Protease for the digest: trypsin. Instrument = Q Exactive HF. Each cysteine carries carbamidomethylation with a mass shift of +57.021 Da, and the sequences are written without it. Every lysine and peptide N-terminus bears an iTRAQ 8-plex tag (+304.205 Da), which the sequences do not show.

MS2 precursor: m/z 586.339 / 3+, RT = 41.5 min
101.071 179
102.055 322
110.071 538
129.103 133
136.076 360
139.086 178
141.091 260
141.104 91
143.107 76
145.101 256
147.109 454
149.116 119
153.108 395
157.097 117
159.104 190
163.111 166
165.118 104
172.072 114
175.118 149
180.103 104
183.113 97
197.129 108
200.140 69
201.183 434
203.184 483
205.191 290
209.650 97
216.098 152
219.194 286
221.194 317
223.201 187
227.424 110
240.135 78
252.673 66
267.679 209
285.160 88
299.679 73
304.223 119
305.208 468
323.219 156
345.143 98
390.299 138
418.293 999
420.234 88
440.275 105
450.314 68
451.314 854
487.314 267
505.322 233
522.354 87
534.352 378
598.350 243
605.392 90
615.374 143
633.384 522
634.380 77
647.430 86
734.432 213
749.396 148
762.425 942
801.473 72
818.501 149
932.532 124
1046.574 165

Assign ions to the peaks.
y(1) (451.314), y(2) (598.350), y(2)++ (299.679), b(1) (418.293), b(2) (505.322), b(3) (633.384), b(4) (762.425), b(6) (932.532), b(7) (1046.574), y(2)-CH4SO (534.352), y(2)-CH4SO++ (267.679), y(5)-CH4SO (818.501), b(2)-H2O (487.314), b(3)-H2O (615.374), a(1) (390.299), a(3) (605.392), a(4) (734.432), Imm-Q (101.071), Imm-E (102.055)

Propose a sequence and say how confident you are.
ISQEIGNLM[Oxidation]K - 99%

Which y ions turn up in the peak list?
y1 and y2.

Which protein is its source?
procollagen-proline 3-dioxygenase (P3H1, A0A452DXU4), residues 417 to 426.

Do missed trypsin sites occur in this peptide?
The peptide contains none.

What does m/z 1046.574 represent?
Identity of m/z 1046.574: b(7) - the first 7 residues (ISQEIGN), charge 1+.